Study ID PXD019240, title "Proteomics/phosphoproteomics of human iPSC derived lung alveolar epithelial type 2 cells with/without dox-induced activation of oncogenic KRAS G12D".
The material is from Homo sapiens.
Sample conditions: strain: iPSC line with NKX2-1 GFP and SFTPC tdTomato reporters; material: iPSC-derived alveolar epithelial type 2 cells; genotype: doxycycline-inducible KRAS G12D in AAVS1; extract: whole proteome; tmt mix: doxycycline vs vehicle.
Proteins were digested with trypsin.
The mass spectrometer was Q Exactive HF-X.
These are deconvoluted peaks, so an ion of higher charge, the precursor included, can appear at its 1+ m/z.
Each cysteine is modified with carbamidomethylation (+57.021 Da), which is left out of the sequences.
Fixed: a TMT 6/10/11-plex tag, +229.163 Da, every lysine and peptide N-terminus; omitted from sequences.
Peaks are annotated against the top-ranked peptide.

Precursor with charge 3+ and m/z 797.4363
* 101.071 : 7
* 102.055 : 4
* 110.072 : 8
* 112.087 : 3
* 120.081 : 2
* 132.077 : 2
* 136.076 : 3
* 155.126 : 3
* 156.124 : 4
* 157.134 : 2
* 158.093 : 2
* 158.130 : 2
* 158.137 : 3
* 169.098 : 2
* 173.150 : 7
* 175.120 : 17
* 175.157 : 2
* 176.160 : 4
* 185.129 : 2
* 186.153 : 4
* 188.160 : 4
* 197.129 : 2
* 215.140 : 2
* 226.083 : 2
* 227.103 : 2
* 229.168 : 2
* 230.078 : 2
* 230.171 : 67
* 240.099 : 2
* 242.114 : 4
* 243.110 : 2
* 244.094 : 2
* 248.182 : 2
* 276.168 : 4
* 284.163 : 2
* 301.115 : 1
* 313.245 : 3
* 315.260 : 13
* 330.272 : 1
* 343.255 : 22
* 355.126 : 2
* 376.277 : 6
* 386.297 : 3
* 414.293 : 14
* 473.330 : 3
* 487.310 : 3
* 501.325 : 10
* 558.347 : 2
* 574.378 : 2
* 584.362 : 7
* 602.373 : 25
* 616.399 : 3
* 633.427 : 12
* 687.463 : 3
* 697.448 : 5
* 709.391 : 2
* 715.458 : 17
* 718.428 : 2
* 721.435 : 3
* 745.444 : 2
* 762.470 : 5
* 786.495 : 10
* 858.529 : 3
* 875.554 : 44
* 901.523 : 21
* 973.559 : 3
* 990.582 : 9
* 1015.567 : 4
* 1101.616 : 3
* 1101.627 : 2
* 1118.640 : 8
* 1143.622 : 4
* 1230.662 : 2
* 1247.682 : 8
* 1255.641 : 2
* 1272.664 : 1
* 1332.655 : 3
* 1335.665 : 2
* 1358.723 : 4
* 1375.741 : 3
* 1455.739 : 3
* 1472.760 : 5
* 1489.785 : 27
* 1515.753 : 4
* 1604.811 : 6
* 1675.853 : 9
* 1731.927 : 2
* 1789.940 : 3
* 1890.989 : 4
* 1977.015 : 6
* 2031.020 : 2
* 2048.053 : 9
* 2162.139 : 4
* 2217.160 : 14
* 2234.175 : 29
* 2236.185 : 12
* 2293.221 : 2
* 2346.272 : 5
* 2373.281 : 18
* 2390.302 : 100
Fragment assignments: 175.120 -> y1 +R; 276.168 -> y2 +T; 633.427 -> y3 +K; 762.470 -> y4 +E; 875.554 -> y5 +L; 990.582 -> y6 +D; 1118.640 -> y7 +Q; 1247.682 -> y8 +E; 1375.741 -> y9 +Q; 1489.785 -> y10 +N; 1604.811 -> y11 +D; 1675.853 -> y12 +A; 1977.015 -> y15 +STI; 2048.053 -> y16 +A; 343.255 -> b1 +L; 414.293 -> b2 +A; 501.325 -> b3 +S; 602.373 -> b4 +T; 715.458 -> b5 +I; 786.495 -> b6 +A; 901.523 -> b7 +D; 1015.567 -> b8 +N; 1143.622 -> b9 +Q; 1272.664 -> b10 +E; 1515.753 -> b12 +QD; 158.093 -> y1-NH3; 616.399 -> y3-NH3; 745.444 -> y4-NH3; 858.529 -> y5-NH3; 973.559 -> y6-NH3; 1101.616 -> y7-NH3; 1230.662 -> y8-NH3; 1358.723 -> y9-NH3; 1472.760 -> y10-NH3; 2031.020 -> y16-NH3; 584.362 -> b4-H2O; 697.448 -> b5-H2O; 1255.641 -> b10-NH3; 315.260 -> a1; 386.297 -> a2; 473.330 -> a3; 574.378 -> a4; 687.463 -> a5; 2390.302 -> p; 157.134 -> int IA-CO; 185.129 -> int IA; 197.129 -> int TI-H2O; 215.140 -> int TI; 230.078 -> int DN; 243.110 -> int NQ; 244.094 -> int QD; 301.115 -> int ADN; 487.310 -> int EK; 101.071 -> Q immonium; 102.055 -> E immonium; 112.087 -> R-NH3 immonium; 230.171 -> intact tag
Sequence: LASTIADNQEQDLEKTR
Assignment confidence: very strong, 99%
Other candidates: n/a
Modifications: only the fixed ones | Mass error: +0.7 ppm | Explained intensity: 75% | Bond coverage: 16 of 16 | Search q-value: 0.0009 | From protein: Sperm-associated antigen 5 (SPAG5, Q96R06) | Taxon: Homo sapiens | Order not shown by the fragments: none